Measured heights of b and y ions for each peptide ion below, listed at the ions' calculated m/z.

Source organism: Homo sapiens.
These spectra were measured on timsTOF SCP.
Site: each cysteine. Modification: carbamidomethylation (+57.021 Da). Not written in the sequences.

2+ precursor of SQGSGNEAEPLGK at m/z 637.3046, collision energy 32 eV
204.134   57 [y2+], 216.098   66 [b2+]
273.119   46 [b3+], 317.218   38 [y3+]
360.151   42 [b4+], 414.271   100 [y4+]
417.173   59 [b5+], 531.216   44 [b6+]
543.314   55 [y5+], 614.351   55 [y6+]
660.258   35 [b7+], 731.295   81 [b8+]
743.393   44 [y7+], 857.436   87 [y8+]
860.338   63 [b9+], 914.458   49 [y9+]
957.391   74 [b10+], 1001.490   47 [y10+]
1058.511   78 [y11+], 1070.475   41 [b11+]
1127.496   39 [b12+]

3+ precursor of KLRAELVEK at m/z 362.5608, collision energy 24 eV
276.155   50 [y2+], 299.687   100 [b5++]
375.224   49 [y3+], 405.763   31 [b7++]
422.748   52 [y7++], 470.285   49 [b8++]
479.290   36 [y8++], 488.308   39 [y4+]
598.367   44 [b5+], 711.451   53 [b6+]
810.520   26 [b7+]

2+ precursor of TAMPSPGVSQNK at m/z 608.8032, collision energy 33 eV
476.246   81 [y4+], 632.336   38 [y6+]
729.389   69 [y7+], 816.421   40 [y8+]
913.474   100 [y9+], 1044.514   70 [y10+]

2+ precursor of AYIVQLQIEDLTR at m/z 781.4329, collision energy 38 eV
235.108   34 [b2+], 276.167   18 [y2+]
348.192   100 [b3+], 389.251   27 [y3+]
447.260   41 [b4+], 504.278   34 [y4+]
575.319   24 [b5+], 633.320   20 [y5+]
688.403   25 [b6+], 746.404   36 [y6+]
816.461   17 [b7+], 874.463   45 [y7+]
929.545   11 [b8+], 987.547   60 [y8+]
1115.605   37 [y9+], 1214.674   22 [y10+]
1327.758   6 [y11+]

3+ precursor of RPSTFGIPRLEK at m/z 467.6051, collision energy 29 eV
321.700   81 [y5++], 341.193   41 [b3+]
389.239   41 [y3+], 442.241   60 [b4+]
545.341   66 [y4+], 589.309   29 [b5+]
627.851   63 [b11++], 642.393   100 [y5+]
646.331   65 [b6+], 759.415   53 [b7+]
812.499   48 [y7+], 959.567   34 [y8+]

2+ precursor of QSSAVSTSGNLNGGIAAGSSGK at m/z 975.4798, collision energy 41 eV
374.167   70 [b4+], 378.198   96 [y4+]
435.220   61 [y5+], 473.235   100 [b5+]
506.257   73 [y6+], 577.294   30 [y7+]
661.315   70 [b7+], 747.400   58 [y9+]
748.347   71 [b8+], 804.421   26 [y10+]
1032.496   16 [b11+]

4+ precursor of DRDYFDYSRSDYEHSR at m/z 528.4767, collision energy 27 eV
262.151   100 [y2+], 399.210   55 [y3+]
525.242   84 [y8++], 528.253   37 [y4+]
550.226   64 [b4+], 568.758   79 [y9++]
650.289   24 [y10++], 653.278   78 [b10++]
697.294   53 [b5+], 707.803   74 [y11++]
710.792   94 [b11++], 812.321   65 [b6+]

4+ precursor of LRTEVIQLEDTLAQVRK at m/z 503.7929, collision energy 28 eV
303.214   100 [y2+], 500.283   21 [b4+]
530.293   20 [y9++], 599.351   65 [b5+]
840.494   68 [b7+], 930.537   59 [y8+]

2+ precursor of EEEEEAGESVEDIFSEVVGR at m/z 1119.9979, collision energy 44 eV
430.277   80 [y4+], 517.178   31 [b4+]
559.320   24 [y5+], 646.220   62 [b5+]
646.352   57 [y6+], 717.257   100 [b6+]
903.321   46 [b8+], 906.504   36 [y8+]

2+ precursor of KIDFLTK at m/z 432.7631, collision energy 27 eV
248.160   46 [y2+], 357.213   45 [b3+]
361.245   81 [y3+], 504.282   39 [b4+]
508.313   50 [y4+], 617.366   51 [b5+]
623.340   100 [y5+], 718.413   39 [b6+]
736.424   76 [y6+]

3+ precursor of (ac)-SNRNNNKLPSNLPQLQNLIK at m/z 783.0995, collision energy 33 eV
492.254   72 [b8++], 628.280   8 [b5+]
682.898   94 [y12++], 697.860   100 [b12++]
870.418   77 [b7+], 953.578   66 [y8+]
983.502   43 [b8+], 1364.790   18 [y12+]

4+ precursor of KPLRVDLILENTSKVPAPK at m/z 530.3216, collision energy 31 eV
226.155   38 [b2+], 244.166   63 [y2+]
363.729   92 [y7++], 411.763   64 [b7++]
412.255   33 [y4+], 414.253   91 [y8++]
468.305   31 [b8++], 471.274   56 [y9++]
511.324   42 [y5+], 524.847   81 [b9++]
592.338   61 [y11++], 639.419   36 [y6+]
646.390   100 [b11++], 696.914   31 [b12++]
709.436   44 [b6+], 726.451   46 [y7+]
740.430   59 [b13++], 822.520   24 [b7+]
827.499   36 [y8+], 935.604   26 [b8+]
941.541   35 [y9+], 1048.688   39 [b9+]

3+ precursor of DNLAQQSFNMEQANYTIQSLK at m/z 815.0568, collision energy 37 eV
347.229   65 [y3+], 414.198   89 [b4+]
475.287   100 [y4+], 583.314   95 [y10++]
588.372   50 [y5+], 689.419   38 [y6+]
852.483   40 [y7+], 887.427   7 [y15++]
966.525   24 [y8+], 1018.459   17 [b9+]
1037.563   6 [y9+]